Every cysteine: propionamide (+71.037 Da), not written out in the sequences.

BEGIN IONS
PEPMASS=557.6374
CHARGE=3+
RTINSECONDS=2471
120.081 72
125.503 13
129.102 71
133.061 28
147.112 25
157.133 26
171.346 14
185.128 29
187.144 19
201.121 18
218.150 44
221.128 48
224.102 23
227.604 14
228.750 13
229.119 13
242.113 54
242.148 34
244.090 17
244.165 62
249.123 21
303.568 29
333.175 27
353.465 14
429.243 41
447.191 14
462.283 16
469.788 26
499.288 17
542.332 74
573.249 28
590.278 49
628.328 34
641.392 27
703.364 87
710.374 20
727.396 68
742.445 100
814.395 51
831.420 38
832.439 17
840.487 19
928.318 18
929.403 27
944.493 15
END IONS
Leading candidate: LKEQEVLQLQEDAK
Confidence in the match: very strong, 99%
PTMs: none; Monoisotopic mass: 1669.8887 Da; Explained intensity: 40%; Cleavages seen: 9 of 13; Protein's organism: Bos taurus; Measured neutral mass: 1669.890 Da; Residues whose order the peaks leave open: L1-Q4, Q10-E11
Annotated peaks:
y1: 147.112
y2: 218.150
y3: 333.175
y5: 590.278
y6: 703.364
y7: 831.420
y8: 944.493
b4: 499.288
b5: 628.328
b6: 727.396
b7: 840.487
y1-H2O: 129.102
y2-NH3: 201.121
y5-NH3: 573.249
y7-NH3: 814.395
b6-NH3: 710.374

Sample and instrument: The specimen is from Bos taurus. Experimental condition: strain: German Holstein; material: kidney cortex and medulla; medium: total mixed ration, 15% crude protein. Protease used: trypsin. Analysis was carried out on Q Exactive HF.